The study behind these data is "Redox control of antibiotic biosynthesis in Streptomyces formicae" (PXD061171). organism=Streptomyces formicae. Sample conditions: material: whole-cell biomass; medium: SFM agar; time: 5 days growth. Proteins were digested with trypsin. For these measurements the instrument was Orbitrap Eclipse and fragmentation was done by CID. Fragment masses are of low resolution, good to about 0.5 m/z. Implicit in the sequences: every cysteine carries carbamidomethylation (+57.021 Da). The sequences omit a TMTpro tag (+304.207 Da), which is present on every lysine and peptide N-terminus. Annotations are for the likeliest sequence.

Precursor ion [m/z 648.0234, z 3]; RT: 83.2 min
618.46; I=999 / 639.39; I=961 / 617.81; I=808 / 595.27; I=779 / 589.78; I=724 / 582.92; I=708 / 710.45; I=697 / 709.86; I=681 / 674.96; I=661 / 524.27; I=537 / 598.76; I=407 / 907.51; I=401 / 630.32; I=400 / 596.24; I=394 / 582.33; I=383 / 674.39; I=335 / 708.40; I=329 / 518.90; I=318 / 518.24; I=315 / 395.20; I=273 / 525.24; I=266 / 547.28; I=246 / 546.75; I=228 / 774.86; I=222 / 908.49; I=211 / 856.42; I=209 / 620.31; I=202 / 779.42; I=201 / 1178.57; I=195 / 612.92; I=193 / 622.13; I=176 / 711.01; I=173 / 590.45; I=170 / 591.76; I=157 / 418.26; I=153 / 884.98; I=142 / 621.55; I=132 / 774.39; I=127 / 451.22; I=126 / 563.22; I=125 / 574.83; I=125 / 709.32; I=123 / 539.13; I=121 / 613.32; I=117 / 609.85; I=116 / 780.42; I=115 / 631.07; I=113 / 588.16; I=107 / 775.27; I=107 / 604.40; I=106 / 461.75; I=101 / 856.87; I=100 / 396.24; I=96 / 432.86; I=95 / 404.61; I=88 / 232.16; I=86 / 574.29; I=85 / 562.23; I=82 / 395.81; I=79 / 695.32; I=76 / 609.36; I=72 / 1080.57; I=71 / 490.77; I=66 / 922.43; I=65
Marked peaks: 232.16 (y2 +GR); 395.20 (y3 +Y); 524.27 (y4 +E); 595.27 (y5 +A); 708.40 (y6 +L); 779.42 (y7 +A); 907.51 (y9 +GA); 695.32 (b4); 922.43 (b6 +IN); 546.75 (b8^2 +LG); 582.33 (b9^2 +A); 617.81 (b10^2 +A); 674.39 (b11^2 +L); 709.86 (b12^2 +A); 774.39 (b13^2 +E); 596.24 (y5+i); 709.32 (y6+i); 780.42 (y7+i); 908.49 (y9+i)
Sequence: TTSTINLGAALAEYGR
Reliability: 0.99
PTMs: only the fixed ones
Formula: C78[13C]7H141N21[15N]2O28
Error: -0.4 ppm
Bond coverage: 10 of 15
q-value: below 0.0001